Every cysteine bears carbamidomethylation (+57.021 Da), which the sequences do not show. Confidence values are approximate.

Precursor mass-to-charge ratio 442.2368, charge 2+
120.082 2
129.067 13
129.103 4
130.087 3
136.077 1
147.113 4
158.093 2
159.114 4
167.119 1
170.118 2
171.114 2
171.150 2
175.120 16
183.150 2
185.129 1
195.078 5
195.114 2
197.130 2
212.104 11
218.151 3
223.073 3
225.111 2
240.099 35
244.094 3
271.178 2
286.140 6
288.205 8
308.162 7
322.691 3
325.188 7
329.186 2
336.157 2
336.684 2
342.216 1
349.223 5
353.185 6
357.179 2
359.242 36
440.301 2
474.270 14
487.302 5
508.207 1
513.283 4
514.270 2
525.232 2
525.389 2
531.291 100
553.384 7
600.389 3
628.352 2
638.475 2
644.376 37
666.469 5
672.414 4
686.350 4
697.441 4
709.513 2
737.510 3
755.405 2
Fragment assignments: 175.120 = y1 +R; 288.205 = y2 +I; 359.242 = y3 +A; 474.270 = y4 +D; 531.291 = y5 +G; 644.376 = y6 +I; 322.691 = y6(2+); 240.099 = b2 +(-17.03)-QQ; 353.185 = b3 +I; 525.232 = b5 +GD; 158.093 = y1-NH3; 271.178 = y2-NH3; 342.216 = y3-NH3; 513.283 = y5-H2O; 514.270 = y5-NH3; 755.405 = y7-NH3; 223.073 = b2-NH3; 336.157 = b3-NH3; 508.207 = b5-NH3; 212.104 = a2; 325.188 = a3; 171.114 = internal IG; 185.129 = internal AI; 244.094 = internal GDA; 286.140 = internal IGD; 357.179 = internal IGDA
Putative peptide: (-17.03)-QQIGDAIR 99%
Modified residues: cyclisation to pyroglutamate on the N-terminus | Formula: C37H62N12O13 | Matched intensity: 73% | Source protein: Serine/threonine-protein kinase PLK2 (PLK2, Q9NYY3) | Stretches of unproven order: Q1-Q2

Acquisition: The sample was prepared from Homo sapiens. Enzymatic digestion was performed using trypsin. Frag. method: HCD.